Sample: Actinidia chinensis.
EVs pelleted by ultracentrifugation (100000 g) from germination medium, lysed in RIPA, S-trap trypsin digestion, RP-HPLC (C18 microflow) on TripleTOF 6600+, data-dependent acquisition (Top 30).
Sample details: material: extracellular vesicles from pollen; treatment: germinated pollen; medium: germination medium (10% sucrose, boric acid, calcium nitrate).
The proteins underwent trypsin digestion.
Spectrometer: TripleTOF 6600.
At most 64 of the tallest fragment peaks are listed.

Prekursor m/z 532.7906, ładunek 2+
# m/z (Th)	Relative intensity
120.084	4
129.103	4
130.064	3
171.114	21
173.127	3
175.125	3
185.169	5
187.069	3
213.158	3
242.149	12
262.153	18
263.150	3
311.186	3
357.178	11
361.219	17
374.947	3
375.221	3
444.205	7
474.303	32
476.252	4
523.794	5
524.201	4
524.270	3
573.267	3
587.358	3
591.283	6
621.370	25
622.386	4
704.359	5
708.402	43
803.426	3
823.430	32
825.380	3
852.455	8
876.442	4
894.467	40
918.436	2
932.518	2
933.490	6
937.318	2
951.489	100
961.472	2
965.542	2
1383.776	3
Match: LGADSFLVSR
Posterior probability: 99%
Lower-ranked matches: none close
Chemical formula: C47H77N13O15 | Calculated mass: 1063.5662 Da | Mass error: +0.4 ppm | Explained intensity: 86% | Measured neutral mass: 1063.567 Da
Fragment assignments: 171.114 [b2], 213.158 [LV internal], 242.149 [b3], 262.153 [y2], 311.186 [y5²⁺], 357.178 [b4], 361.219 [y3], 444.205 [b5], 474.303 [y4], 476.252 [y9²⁺], 523.794 [prec-H2O²⁺], 524.270 [prec-NH3²⁺], 573.267 [b6-H2O], 591.283 [b6], 621.370 [y5], 704.359 [b7], 708.402 [y6], 803.426 [b8], 823.430 [y7], 876.442 [y8-H2O], 894.467 [y8], 933.490 [y9-H2O], 951.489 [y9]